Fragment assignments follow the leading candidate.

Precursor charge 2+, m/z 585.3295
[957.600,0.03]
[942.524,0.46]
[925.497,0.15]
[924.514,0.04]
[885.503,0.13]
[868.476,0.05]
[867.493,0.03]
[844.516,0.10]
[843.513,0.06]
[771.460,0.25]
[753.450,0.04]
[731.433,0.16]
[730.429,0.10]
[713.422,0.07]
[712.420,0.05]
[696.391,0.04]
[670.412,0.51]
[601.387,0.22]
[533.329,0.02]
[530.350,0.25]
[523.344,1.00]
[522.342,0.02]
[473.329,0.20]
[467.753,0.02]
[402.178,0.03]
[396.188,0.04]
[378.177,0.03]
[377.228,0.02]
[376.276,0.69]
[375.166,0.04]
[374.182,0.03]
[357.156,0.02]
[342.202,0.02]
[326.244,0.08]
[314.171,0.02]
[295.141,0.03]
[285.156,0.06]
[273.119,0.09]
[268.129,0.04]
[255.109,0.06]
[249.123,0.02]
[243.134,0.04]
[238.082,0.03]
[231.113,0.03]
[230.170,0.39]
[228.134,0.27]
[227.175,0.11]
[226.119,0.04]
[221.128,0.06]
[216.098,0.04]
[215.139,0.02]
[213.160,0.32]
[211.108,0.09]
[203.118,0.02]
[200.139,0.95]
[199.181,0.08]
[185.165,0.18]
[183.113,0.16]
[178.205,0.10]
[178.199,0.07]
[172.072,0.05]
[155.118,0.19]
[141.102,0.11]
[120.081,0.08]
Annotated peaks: 376.276 y1, 523.344 y2, 670.412 y3, 771.460 y4, 885.503 y5, 942.524 y6, 228.134 b2, 285.156 b3, 753.450 y4-18, 377.228 y4-18^2+, 867.493 y5-18, 868.476 y5-17, 924.514 y6-18, 925.497 y6-17, 211.108 b2-17, 268.129 b3-17, 200.139 a2, 172.072 internal GN, 216.098 internal NT, 221.128 internal TF-28, 231.113 internal TF-18, 249.123 internal TF, 255.109 internal GNT-18, 273.119 internal GNT, 120.081 imm. F, 230.170 intact tag
Match: NIGNTFFK[TMT6plex], probability 99%
Mods: a TMT 6/10/11-plex tag on K8; Molecular formula: C52[13C]4H85N12[15N]O14; Matched intensity: 64%; Backbone bonds with an ion: 6 of 7; Protein: Peptidyl-prolyl cis-trans isomerase D (Ppid, Q9CR16); Position in protein: 228-235; Species: Mus musculus; Observed mass: 1168.644 Da; Order not fixed by the main ion series: N1-I2

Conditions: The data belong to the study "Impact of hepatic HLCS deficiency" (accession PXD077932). Sampled organism(s): Mus musculus. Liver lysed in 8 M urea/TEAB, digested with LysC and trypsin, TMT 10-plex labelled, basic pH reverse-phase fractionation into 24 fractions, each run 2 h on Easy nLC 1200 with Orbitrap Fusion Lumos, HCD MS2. The sample: run type: fraction series; material: liver; genotype: Hlcs floxed; time: 24 h fasted; tmt mix: eGFP-injected control and iCre-injected Hlcs liver knockout; fraction: 4. Proteolysis was carried out with trypsin. MS/MS on Orbitrap Fusion Lumos, fragmentation by HCD.